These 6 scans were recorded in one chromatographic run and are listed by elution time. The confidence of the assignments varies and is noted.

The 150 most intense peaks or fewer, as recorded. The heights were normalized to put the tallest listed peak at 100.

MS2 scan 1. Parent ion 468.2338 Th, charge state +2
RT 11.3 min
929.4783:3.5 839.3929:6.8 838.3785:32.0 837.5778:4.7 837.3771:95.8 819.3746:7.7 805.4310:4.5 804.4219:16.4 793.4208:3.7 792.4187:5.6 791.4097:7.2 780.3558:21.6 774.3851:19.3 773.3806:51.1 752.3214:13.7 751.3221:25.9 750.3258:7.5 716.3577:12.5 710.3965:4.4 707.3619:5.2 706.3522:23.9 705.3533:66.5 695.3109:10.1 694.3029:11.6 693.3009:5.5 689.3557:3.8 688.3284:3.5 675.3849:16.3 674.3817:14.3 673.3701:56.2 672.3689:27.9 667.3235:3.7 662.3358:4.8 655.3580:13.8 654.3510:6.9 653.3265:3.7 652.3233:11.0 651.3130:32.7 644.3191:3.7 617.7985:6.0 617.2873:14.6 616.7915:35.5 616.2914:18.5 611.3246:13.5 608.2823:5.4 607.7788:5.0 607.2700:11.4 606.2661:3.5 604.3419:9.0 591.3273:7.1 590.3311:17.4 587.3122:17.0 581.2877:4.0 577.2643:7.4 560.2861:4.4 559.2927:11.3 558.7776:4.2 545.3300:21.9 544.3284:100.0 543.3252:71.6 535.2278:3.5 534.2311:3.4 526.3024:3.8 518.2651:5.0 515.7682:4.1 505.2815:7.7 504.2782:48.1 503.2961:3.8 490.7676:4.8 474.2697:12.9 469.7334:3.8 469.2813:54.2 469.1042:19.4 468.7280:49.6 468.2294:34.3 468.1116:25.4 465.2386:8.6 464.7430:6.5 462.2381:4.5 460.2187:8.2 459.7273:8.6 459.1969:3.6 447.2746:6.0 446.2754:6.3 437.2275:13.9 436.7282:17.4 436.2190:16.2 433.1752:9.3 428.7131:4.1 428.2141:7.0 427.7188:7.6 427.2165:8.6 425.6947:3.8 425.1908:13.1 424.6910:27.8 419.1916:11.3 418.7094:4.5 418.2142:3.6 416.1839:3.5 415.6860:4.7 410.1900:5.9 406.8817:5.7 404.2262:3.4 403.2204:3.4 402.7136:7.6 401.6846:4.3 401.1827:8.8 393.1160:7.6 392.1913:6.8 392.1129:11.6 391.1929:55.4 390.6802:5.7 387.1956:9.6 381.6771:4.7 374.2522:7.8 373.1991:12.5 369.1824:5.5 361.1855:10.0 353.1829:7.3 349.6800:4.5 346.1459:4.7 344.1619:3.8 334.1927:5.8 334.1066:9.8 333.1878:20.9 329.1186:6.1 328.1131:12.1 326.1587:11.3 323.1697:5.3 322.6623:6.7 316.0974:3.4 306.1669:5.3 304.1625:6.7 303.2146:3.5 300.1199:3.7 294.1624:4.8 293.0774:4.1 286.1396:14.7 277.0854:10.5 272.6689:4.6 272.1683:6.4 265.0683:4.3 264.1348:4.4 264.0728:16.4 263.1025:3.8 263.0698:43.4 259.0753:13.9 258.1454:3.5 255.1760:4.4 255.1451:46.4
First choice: MVDSEARK
ID confidence: low, 60%
Measured neutral mass: 934.453 Da
Peak annotations: 705.3533 (y6); 706.3522 (y6 13C); 590.3311 (y5); 804.4219 (y7); 433.1752 (b4); 459.7273 (precursor-17(2+)); 374.2522 (y3); 402.7136 (y7(2+)); 353.1829 (y6(2+)); 707.3619 (y6 13C2); 346.1459 (b3); 805.4310 (y7 13C); 503.2961 (y4); 303.2146 (y2); 688.3284 (y6-17)

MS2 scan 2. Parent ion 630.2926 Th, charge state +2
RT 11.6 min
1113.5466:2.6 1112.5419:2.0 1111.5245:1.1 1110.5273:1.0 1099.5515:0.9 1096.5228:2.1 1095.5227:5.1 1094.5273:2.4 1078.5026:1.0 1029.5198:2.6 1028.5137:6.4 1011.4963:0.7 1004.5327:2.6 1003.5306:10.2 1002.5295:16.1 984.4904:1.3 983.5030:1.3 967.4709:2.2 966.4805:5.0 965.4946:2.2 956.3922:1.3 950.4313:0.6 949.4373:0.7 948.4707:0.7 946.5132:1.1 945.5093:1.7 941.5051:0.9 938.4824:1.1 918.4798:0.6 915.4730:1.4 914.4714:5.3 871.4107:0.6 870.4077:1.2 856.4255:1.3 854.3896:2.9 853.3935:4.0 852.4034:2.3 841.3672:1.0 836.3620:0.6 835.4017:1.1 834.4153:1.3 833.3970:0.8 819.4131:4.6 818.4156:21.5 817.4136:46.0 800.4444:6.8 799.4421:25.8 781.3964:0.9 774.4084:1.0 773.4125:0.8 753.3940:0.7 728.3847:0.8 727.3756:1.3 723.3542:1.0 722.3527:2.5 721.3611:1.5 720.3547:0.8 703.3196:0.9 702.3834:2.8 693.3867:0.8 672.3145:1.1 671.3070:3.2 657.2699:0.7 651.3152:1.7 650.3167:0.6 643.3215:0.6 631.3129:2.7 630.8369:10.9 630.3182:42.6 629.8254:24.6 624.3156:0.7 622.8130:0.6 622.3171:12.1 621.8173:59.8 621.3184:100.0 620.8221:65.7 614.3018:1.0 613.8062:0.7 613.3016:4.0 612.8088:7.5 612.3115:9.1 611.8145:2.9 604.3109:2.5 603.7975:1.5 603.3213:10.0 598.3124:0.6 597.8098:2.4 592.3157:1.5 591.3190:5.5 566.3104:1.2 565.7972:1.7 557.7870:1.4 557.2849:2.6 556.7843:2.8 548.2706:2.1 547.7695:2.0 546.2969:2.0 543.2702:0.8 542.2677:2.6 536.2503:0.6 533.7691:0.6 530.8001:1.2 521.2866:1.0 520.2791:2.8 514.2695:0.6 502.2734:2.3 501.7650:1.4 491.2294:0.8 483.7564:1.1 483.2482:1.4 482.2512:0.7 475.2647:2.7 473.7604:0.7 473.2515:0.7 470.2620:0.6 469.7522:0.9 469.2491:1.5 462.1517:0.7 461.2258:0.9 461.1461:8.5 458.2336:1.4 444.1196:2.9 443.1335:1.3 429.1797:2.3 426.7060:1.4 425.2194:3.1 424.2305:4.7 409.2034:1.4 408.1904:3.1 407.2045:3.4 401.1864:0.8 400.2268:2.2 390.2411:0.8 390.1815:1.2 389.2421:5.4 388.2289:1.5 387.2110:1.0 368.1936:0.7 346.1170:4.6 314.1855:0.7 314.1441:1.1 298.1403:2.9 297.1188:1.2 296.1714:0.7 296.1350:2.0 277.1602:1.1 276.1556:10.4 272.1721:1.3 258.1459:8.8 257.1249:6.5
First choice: C[Carbamidomethyl]ANDPVGASGGVR
ID confidence: very high, 99%
Mods: carbamidomethylation on C1; Species: Myxococcus xanthus; Measured neutral mass: 1258.571 Da; Peptide ends: one end was not made by the enzyme
Peak annotations: 799.4421 (y9); 603.3213 (y7); 461.1461 (b4); 800.4444 (y9 13C); 1028.5137 (y11); 914.4714 (y10); 346.1170 (b3); 444.1196 (b4-17); 702.3834 (y8); 475.2647 (y5); 1029.5198 (y11 13C); 400.2268 (y9(2+)); 546.2969 (y6); 388.2289 (y4); 458.2336 (y5-17); 915.4730 (y10 13C); 443.1335 (b4-18); 1099.5515 (y12); 462.1517 (b4 13C); 1011.4963 (y11-17); 657.2699 (b6); 314.1855 (y3-17)

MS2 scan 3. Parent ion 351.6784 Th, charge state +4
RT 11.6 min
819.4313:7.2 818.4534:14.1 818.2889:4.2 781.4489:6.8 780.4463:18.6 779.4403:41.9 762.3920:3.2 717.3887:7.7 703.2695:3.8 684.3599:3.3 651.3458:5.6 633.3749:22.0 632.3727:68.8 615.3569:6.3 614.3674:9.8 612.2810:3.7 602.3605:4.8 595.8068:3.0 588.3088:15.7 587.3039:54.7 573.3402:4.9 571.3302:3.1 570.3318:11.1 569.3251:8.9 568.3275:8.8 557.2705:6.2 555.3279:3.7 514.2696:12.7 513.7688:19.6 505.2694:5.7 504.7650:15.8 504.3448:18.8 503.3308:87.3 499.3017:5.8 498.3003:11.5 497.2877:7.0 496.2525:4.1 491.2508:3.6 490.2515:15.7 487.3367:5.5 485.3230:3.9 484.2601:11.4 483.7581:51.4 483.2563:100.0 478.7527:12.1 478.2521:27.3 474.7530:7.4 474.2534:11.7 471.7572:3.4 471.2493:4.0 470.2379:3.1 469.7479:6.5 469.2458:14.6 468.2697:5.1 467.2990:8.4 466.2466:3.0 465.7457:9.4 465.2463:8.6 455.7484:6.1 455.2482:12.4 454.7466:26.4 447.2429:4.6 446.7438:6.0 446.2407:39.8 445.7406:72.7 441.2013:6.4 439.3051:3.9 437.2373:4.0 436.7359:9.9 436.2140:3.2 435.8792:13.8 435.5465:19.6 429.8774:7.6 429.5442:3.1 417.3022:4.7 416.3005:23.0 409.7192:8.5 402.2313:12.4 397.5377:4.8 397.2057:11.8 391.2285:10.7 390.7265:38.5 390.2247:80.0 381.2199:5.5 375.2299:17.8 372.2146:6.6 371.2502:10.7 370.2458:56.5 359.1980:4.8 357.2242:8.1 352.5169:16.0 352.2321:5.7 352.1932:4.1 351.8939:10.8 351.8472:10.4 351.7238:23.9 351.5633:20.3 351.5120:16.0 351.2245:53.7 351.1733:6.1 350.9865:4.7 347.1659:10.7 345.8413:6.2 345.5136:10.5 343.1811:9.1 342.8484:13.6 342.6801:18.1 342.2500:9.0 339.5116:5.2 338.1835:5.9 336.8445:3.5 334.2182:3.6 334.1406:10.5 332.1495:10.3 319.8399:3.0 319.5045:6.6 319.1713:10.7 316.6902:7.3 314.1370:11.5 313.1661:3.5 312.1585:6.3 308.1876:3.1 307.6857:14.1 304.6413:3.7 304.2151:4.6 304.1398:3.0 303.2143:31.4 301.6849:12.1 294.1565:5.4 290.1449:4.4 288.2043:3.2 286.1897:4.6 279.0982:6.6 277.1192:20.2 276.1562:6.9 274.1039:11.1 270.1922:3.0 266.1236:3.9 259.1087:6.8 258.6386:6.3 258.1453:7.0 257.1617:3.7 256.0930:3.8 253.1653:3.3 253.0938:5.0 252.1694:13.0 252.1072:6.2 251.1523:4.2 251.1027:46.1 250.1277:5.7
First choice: VDYAHTDDALKR
ID confidence: very high, 99%
Mods: none; Species: Myxococcus xanthus; Measured neutral mass: 1402.684 Da; Peptide ends: one end was not made by the enzyme
Peak annotations: 303.2143 (y2); 478.2521 (y8(2+)); 416.3005 (y3); 435.5465 (y11(3+)); 513.7688 (y9(2+)); 504.7650 (y9-18(2+)); 469.2458 (y8-18(2+)); 435.8792 (y11(3+) 13C); 342.8484 (y9(3+)); 514.2696 (y9(2+) 13C); 478.7527 (y8(2+) 13C); 301.6849 (y5(2+)); 397.2057 (y10(3+)); 319.1713 (y8(3+)); 343.1811 (y9(3+) 13C); 409.7192 (y7(2+)); 717.3887 (y6); 319.5045 (y8(3+) 13C); 469.7479 (y8-18(2+) 13C); 505.2694 (y9-18(2+) 13C); 487.3367 (y4); 397.5377 (y10(3+) 13C); 359.1980 (y6(2+)); 602.3605 (y5); 417.3022 (y3 13C); 286.1897 (y2-17); 304.2151 (y2 13C); 436.2140 (y11(3+) 13C2); 319.8399 (y8(3+) 13C2)

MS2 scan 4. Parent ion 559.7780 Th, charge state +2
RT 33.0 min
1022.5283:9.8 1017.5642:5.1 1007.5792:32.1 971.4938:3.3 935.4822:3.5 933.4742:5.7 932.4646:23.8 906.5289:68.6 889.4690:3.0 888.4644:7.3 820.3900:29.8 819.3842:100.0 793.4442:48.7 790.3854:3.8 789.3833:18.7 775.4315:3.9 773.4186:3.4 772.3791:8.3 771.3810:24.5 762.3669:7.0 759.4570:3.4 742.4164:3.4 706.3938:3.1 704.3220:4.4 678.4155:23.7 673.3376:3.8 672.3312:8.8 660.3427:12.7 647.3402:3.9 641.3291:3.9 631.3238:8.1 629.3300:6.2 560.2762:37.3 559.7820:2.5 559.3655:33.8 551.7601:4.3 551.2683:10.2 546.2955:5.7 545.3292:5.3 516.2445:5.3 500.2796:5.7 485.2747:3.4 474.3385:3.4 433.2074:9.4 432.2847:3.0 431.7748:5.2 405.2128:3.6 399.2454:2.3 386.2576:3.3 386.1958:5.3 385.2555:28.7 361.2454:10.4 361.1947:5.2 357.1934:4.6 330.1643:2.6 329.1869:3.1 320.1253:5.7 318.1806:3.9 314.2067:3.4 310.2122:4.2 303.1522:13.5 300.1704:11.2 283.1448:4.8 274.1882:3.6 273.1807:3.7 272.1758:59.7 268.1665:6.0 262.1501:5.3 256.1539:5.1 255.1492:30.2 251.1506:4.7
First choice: WLGMMDLRP
ID confidence: very high, 99%
Mods: none; Species: Myxococcus xanthus; Measured neutral mass: 1117.541 Da; Peptide ends: one end was not made by the enzyme
Peak annotations: 819.3842 (y7); 272.1758 (y2); 255.1492 (y2-17); 820.3900 (y7 13C); 385.2555 (y3); 932.4646 (y8); 300.1704 (b2); 551.2683 (precursor-17(2+)); 631.3238 (y5); 762.3669 (y6); 933.4742 (y8 13C); 500.2796 (y4); 256.1539 (y2-17 13C); 357.1934 (b3); 273.1807 (y2 13C); 386.2576 (y3 13C)

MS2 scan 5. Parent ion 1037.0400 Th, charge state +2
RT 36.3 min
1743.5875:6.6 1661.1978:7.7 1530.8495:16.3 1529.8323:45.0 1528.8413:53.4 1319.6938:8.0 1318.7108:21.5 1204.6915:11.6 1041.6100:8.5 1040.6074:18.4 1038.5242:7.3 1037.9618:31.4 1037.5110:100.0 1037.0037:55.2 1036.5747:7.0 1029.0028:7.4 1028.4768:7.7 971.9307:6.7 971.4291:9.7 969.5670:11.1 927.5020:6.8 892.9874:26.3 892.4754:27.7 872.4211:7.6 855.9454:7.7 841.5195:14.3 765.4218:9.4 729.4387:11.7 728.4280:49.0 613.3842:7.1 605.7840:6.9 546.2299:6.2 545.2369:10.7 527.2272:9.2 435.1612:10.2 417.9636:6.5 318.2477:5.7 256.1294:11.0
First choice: MASPASPIDYAQLPLETLR
ID confidence: high, 90%
Mods: none; Species: Myxococcus xanthus; Measured neutral mass: 2072.065 Da; Peptide ends: one end was not made by the enzyme
Peak annotations: 1528.8413 (y13); 728.4280 (y6); 1529.8323 (y13 13C); 892.4754 (y16(2+)); 1318.7108 (y11); 1040.6074 (y9); 841.5195 (y7); 969.5670 (y8); 256.1294 (int. ASP); 545.2369 (b6); 527.2272 (b6-18); 1041.6100 (y9 13C); 927.5020 (y17-17(2+))

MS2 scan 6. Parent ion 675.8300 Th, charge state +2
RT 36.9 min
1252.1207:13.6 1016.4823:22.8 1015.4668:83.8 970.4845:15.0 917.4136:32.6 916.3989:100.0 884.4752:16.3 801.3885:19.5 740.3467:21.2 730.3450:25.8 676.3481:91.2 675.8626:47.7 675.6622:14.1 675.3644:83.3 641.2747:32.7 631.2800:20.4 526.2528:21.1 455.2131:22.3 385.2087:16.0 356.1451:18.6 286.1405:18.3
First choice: FGAPEEVADVVAF
ID confidence: moderate, 70%
Measured neutral mass: 1349.645 Da
Peak annotations: 916.3989 (b9); 1015.4668 (b10); 730.3450 (b7); 455.2131 (int. PEEV); 526.2528 (int. PEEVA); 631.2800 (b6); 801.3885 (b8); 356.1451 (int. PEE); 286.1405 (int. VAD); 385.2087 (int. VADV)

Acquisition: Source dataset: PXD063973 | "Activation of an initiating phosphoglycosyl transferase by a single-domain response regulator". Sample from Myxococcus xanthus DK 1622. Experimental condition: strain: DK1622 background; material: cells. Proteolytic enzyme: trypsin. Spectra were acquired by HCD fragmentation; the instrument was Orbitrap Exploris 480.